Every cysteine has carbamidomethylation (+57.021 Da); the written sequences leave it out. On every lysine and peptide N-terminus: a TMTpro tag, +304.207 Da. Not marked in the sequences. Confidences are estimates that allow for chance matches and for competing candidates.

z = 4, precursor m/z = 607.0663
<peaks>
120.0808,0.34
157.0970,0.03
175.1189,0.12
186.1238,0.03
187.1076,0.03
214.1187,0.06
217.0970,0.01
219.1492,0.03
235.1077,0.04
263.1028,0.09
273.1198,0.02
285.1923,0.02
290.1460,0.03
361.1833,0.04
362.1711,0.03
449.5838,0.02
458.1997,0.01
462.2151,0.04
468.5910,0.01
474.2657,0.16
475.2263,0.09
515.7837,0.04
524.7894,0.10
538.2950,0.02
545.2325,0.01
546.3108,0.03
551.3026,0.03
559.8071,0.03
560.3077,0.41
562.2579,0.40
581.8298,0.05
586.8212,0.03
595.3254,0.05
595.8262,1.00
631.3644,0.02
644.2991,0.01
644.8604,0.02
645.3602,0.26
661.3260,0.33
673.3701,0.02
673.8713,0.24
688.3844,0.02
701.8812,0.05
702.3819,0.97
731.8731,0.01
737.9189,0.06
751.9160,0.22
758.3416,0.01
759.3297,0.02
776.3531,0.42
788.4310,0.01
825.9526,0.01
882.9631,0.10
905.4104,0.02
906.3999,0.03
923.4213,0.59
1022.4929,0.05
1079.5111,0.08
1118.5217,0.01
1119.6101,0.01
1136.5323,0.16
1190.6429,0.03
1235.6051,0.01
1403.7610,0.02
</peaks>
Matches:
#1 RGTGGVDTAAVGGVFDVSNADR - 0.99
Mods: only the fixed ones | Molecular formula: C95[13C]7H166N30[15N]2O36 | Monoisotopic mass: 2424.2318 Da | Precursor error: +1.8 ppm | Bond coverage: 15 of 21 | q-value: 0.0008 | Protein match: Creatine kinase B-type (Ckb, Q04447) | Location: 320-341 | Organism: Mus musculus | Observed mass: 2424.236 Da | Residues the ladder does not order: R1-D7
Annotation: Imm-F (120.0808), int(GV) (157.0970), y(1) (175.1189), int(VS) (187.1076), int(GGV) (214.1187), int(FD-CO) (235.1077), int(FD) (263.1028), y(2)-NH3 (273.1198), y(2) (290.1460), y(3) (361.1833), int(VFD) (362.1711), y(4)-NH3 (458.1997), y(8)^2 (462.2151), b(7)^2 (474.2657), y(4) (475.2263), b(8)-H2O^2 (515.7837), b(8)^2 (524.7894), y(5)-NH3 (545.2325), b(9)-H2O^2 (551.3026), b(9)^2 (560.3077), y(5) (562.2579), b(10)-H2O^2 (586.8212), b(10)^2 (595.8262), y(6)-NH3 (644.2991), b(11)^2 (645.3602), y(6) (661.3260), b(12)^2 (673.8713), b(13)^2 (702.3819), b(14)^2 (751.9160), y(7)-H2O (758.3416), y(7)-NH3 (759.3297), y(7) (776.3531), b(16)^2 (882.9631), y(8)-H2O (905.4104), y(8)-NH3 (906.3999), y(8) (923.4213), y(9) (1022.4929), y(10) (1079.5111), y(11)-H2O (1118.5217), b(9) (1119.6101), y(11) (1136.5323), b(10) (1190.6429), y(12) (1235.6051), b(13) (1403.7610)

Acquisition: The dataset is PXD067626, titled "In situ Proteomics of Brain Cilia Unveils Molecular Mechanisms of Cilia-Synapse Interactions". The biological material was derived from Mus musculus. Sample details: extract: streptavidin-enriched biotinylated proteins. Protease used: trypsin. Precursors were fragmented using HCD.